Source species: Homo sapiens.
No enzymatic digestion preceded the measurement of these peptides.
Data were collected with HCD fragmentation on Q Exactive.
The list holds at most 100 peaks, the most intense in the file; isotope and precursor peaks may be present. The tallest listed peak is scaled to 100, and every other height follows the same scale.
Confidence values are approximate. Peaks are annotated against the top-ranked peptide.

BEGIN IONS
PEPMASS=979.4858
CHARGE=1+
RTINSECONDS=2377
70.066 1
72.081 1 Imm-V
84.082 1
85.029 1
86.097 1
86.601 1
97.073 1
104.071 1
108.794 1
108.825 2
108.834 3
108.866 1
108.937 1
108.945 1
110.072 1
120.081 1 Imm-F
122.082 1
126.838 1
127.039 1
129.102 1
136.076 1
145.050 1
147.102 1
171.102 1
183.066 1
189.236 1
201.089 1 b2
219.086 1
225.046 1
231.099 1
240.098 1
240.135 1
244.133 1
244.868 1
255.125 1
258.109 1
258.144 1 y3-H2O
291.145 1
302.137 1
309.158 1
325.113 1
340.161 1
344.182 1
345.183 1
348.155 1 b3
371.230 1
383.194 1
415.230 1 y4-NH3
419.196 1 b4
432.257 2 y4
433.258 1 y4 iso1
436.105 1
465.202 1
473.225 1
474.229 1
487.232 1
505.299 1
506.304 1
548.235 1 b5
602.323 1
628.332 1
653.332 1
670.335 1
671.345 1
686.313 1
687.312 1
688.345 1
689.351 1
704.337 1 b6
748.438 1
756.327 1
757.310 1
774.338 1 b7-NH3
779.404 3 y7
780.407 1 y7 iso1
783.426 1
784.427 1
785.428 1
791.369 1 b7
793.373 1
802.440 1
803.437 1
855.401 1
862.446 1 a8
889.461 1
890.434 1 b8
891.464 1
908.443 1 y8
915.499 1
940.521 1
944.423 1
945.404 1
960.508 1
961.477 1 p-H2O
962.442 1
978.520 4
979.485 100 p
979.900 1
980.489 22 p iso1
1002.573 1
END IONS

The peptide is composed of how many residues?
Residues: 9.

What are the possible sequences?
1. AEFAERSVA [99%]

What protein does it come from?
Tropomyosin beta chain (TPM2, P07951), residues 239 to 247; the same sequence is also encoded elsewhere (other genes: 1).

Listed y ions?
y4, y7 and y8.